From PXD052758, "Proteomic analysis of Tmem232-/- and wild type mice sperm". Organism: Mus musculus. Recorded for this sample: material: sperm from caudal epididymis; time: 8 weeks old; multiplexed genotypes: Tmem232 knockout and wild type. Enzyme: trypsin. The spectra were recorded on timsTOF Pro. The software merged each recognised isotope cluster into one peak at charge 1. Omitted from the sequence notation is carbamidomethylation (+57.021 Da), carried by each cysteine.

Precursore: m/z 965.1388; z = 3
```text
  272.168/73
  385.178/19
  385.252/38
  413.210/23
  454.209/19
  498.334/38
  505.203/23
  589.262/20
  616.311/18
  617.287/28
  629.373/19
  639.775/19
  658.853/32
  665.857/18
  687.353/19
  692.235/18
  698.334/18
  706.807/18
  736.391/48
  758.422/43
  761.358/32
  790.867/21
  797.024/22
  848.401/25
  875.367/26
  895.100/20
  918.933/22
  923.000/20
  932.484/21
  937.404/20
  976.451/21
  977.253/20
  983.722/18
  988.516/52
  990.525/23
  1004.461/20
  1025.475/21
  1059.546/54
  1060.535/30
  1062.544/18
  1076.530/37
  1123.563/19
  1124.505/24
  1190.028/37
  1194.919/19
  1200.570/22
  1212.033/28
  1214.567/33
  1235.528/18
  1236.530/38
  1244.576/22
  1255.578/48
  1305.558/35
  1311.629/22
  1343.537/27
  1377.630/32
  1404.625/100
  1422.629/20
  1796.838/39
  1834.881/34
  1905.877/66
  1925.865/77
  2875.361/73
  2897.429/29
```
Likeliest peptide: KVCAANFGDICSVVGQQATEEMLLPR
Confidence: highly likely
PTMs: only the fixed ones; Formula: C122H201N35O40S3; Precursor mass error: +0.5 ppm; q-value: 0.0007; Organism: Mus musculus; Stretches of unproven order: K1-G8, D9-I10, S12-V13, G15-Q17, T19-E20, P25-R26
Fragment ions:
mz,ion
272.168,y2
385.252,y3
498.334,y4
629.373,y5
758.422,y6
988.516,y8
1059.546,y9
736.391,y13^2
848.401,b8
1076.530,b10
1236.530,b11
1422.629,b13
761.358,b14^2
1834.881,b17
1905.877,b18
1311.629,b24^2
1244.576,y23-H2O^2
1305.558,b12-H2O
1404.625,b13-H2O
1124.505,b21-NH3^2
1190.028,b22-NH3^2
385.178,int GQQA
413.210,int VGQQ